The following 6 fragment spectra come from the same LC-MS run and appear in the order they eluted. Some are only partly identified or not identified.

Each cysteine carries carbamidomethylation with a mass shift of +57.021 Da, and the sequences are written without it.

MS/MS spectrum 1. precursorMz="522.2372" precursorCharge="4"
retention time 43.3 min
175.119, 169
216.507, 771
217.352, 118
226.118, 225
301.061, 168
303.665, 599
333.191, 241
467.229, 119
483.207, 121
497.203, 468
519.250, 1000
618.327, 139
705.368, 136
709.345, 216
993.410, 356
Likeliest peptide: FM[Oxidation]HHYNFPQYSVGETGR (confidence 0.90)
Calculated monoisotopic mass: 2084.9163 Da; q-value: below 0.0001; Taxon: Streptococcus mutans; Observed mass: 2084.920 Da
Fragment assignments:
- 175.119: y1
- 333.191: y3
- 519.250: y5
- 618.327: y6
- 993.410: b7
- 497.203: b7++
- 226.118: int(PQ)

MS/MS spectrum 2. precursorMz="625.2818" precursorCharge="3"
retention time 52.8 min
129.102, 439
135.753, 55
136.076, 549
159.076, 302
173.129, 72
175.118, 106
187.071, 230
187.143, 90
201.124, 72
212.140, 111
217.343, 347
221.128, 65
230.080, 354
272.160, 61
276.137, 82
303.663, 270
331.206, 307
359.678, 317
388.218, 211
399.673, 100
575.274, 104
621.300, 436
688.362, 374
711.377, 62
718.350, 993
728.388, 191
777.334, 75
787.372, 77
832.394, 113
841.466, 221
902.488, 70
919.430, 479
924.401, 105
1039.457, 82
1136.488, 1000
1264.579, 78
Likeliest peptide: DAIYM[Oxidation]KPDFSDEDGVR (confidence 0.99)
Calculated monoisotopic mass: 1872.8200 Da; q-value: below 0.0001; Taxon: Streptococcus mutans; Observed mass: 1872.824 Da
Fragment assignments:
- 175.118: y1
- 331.206: y3
- 575.274: y5
- 777.334: y7
- 924.401: y8
- 1136.488: y10
- 1264.579: y11
- 187.071: b2
- 159.076: a2
- 272.160: a3
- 136.076: Y immonium

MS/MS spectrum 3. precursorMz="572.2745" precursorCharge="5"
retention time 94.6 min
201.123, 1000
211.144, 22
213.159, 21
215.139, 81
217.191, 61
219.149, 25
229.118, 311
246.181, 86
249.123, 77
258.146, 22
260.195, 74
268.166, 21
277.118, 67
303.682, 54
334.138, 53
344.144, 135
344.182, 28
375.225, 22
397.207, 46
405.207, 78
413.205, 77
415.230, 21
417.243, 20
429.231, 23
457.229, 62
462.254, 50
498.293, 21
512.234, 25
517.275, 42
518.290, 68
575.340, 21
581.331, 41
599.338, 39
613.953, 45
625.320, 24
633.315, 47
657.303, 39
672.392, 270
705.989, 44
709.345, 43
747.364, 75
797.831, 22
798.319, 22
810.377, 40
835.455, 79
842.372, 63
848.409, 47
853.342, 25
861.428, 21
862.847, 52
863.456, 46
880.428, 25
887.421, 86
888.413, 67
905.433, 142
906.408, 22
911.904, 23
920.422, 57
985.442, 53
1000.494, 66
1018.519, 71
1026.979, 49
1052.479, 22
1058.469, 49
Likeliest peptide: DIDLVSVFEGVGHWNHGDM[Oxidation]TKEEVK (confidence 0.90)
Calculated monoisotopic mass: 2856.3389 Da; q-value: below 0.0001; Taxon: Streptococcus mutans; Observed mass: 2856.336 Da
Fragment assignments:
- 246.181: y2
- 375.225: y3
- 880.428: y7
- 1052.479: y9
- 842.372: y14++
- 920.422: y16++
- 613.953: y16+++
- 1058.469: y18++
- 705.989: y18+++
- 229.118: b2
- 344.144: b3
- 457.229: b4
- 1018.519: b9
- 810.377: y14-CH4SO++
- 911.904: y16-NH3++
- 625.320: b6-H2O
- 1000.494: b9-H2O
- 201.123: a2
- 429.231: a4
- 213.159: int(LV)
- 249.123: int(FE-CO)
- 258.146: int(KE)
- 277.118: int(FE)
- 334.138: int(FEG)

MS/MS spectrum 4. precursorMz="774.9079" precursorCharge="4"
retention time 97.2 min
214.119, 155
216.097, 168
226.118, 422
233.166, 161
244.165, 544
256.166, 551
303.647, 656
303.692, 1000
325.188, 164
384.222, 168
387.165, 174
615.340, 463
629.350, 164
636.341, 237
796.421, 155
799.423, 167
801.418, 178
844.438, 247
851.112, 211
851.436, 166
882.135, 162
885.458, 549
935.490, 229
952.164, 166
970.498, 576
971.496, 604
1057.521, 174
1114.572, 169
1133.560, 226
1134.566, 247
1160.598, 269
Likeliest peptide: AEWALLKDAETVTADGKHFELAANIGTPK (confidence 0.60)
Observed mass: 3095.602 Da
Fragment assignments:
- 244.165: y2
- 799.423: y15++
- 885.458: y17++
- 387.165: b3
- 384.222: y4-H2O
- 1134.566: y22-NH3++
- 256.166: int(LAA)

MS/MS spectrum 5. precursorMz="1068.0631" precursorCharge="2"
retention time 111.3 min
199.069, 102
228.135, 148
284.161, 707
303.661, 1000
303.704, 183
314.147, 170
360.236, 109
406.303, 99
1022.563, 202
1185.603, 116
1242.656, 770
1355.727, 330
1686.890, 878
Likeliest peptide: STIFPSFIGYTIAVYDGRK (confidence 0.90)
Calculated monoisotopic mass: 2134.1099 Da; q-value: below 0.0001; Taxon: Streptococcus mutans; Observed mass: 2134.112 Da
Fragment assignments:
- 360.236: y3
- 1022.563: y9
- 1185.603: y10
- 1242.656: y11
- 1355.727: y12
- 1686.890: y15
- 284.161: b3-H2O

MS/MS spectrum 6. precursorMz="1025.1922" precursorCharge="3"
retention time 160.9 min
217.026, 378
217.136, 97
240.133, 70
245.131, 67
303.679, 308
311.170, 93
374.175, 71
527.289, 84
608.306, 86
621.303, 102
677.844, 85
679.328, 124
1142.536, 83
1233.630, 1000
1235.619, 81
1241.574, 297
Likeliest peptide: AEGVAVSDDIQVGIMIEIPAAAMLADQFAK (confidence 0.60)
Observed mass: 3072.555 Da
Fragment assignments:
- 608.306: y5
- 679.328: y6
- 1233.630: y12
- 527.289: b6
- 217.136: int(IM-CO)
- 240.133: int(PAA)
- 245.131: int(IM)
- 311.170: int(PAAA)
- 374.175: int(MIE)

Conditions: organism=Streptococcus mutans serotype C. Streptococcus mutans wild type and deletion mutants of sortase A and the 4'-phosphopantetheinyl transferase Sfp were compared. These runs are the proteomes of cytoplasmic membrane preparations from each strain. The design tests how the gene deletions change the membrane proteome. Conditions of this sample: material: cytoplasmic membrane; medium: Terleckyj defined medium; genotype: wild type. Digestion protease: trypsin. Source instrument: Q Exactive HF.